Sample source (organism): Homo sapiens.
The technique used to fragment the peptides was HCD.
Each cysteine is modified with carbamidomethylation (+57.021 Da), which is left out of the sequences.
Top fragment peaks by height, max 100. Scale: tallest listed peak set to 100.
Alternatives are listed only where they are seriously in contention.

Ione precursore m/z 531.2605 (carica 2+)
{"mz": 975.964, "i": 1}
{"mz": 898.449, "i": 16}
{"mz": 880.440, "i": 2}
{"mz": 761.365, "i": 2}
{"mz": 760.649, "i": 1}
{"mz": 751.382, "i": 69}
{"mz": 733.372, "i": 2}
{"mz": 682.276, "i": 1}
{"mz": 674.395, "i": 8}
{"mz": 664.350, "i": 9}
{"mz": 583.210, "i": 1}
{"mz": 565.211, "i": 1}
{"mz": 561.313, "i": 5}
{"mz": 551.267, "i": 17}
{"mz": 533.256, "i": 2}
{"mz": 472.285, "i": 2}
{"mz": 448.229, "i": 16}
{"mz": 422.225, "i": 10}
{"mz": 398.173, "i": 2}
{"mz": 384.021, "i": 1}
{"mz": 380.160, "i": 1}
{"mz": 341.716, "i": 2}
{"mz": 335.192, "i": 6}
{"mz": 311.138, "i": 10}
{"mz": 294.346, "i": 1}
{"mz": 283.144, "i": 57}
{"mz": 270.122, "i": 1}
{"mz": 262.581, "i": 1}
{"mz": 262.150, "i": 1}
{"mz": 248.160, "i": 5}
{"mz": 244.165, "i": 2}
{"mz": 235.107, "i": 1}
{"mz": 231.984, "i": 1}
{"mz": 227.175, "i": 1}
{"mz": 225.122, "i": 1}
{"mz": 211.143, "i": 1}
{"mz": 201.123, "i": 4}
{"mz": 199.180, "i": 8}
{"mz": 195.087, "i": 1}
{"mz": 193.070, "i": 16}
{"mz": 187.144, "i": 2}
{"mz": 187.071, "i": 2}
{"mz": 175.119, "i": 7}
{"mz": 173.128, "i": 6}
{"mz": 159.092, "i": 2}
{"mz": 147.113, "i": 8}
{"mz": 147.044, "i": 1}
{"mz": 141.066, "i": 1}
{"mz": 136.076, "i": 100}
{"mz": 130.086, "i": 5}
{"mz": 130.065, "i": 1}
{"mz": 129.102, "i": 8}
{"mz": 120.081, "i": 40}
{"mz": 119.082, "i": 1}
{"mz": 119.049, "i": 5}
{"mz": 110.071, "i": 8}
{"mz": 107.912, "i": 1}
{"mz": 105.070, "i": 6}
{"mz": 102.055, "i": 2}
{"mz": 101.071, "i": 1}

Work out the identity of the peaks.
136.076: imm Y
751.382: y7
283.144: a2
120.081: imm F
551.267: y5
898.449: y8
311.138: b2
422.225: y4
664.350: y6
129.102: y1-H2O
147.113: y1
335.192: y3
173.128: int SI-CO
130.086: y1-NH3
248.160: y2
201.123: int SI
533.256: y5-H2O
880.440: y8-H2O
733.372: y7-H2O
102.055: imm E
398.173: b3
380.160: b3-H2O
235.107: int FS

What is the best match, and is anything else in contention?
YFSIESSTK (confidence 0.99)

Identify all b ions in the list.
b2 and b3.

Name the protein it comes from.
Apolipoprotein B-100 (APOB, P04114), residues 3489 to 3497.

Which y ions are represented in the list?
y1, y2, y3, y4, y5, y6, y7 and y8.

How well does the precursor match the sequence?
Error -1.2 ppm vs. calculated m/z 531.2611.